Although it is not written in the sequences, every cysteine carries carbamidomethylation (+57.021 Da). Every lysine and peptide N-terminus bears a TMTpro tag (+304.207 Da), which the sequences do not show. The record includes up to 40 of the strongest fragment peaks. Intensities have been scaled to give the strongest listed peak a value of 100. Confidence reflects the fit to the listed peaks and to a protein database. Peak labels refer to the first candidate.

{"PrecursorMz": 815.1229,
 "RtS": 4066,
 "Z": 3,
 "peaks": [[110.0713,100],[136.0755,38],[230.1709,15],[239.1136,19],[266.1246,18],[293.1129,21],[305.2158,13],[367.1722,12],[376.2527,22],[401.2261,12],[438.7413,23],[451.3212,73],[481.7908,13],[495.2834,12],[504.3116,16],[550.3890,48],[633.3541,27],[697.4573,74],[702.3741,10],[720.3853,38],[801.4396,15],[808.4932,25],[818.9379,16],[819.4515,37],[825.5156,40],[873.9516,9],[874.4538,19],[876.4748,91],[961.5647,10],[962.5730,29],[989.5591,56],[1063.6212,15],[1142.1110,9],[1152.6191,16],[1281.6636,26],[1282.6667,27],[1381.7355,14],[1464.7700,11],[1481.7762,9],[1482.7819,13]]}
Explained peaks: 110.0713 immonium H, 136.0755 immonium Y, 239.1136 internal TH, 266.1246 internal HQ, 293.1129 internal YE, 305.2158 cleaved tag, 367.1722 internal THQ, 376.2527 b1, 451.3212 y1, 481.7908 y5^2, 504.3116 b2, 550.3890 y2, 633.3541 b3, 697.4573 y3, 702.3741 b4-H2O, 720.3853 b4, 801.4396 b5-H2O, 808.4932 y4-NH3, 819.4515 b5, 825.5156 y4, 873.9516 b13^2, 876.4748 b6, 961.5647 a7, 962.5730 y5, 989.5591 b7, 1063.6212 y6, 1152.6191 b8, 1281.6636 b9, 1282.6667 b9 13C, 1481.7762 b11, 1482.7819 b11 13C
Top candidate: AQESVGIYEVTHQFVK (99%)
Mods: only the fixed ones
Elemental formula: C99[13C]14H177N23[15N]4O32
Mass error: +2.6 ppm
Explained intensity: 88%
Cleavages seen: 15 of 15
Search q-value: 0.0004
Taxon: Homo sapiens
Order not shown by the fragments: none

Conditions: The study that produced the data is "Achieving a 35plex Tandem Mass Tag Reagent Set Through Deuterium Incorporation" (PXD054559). Sampled organism(s): Homo sapiens. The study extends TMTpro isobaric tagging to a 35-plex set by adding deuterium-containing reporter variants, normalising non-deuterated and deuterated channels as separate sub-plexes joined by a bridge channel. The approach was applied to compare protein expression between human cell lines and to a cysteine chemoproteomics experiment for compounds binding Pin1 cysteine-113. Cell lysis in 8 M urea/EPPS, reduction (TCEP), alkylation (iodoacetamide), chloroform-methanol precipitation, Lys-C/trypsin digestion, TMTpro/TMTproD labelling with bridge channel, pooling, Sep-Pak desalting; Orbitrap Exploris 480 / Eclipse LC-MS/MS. Sample conditions: material: cells. The peptides result from digestion with trypsin. The data were collected using HCD fragmentation.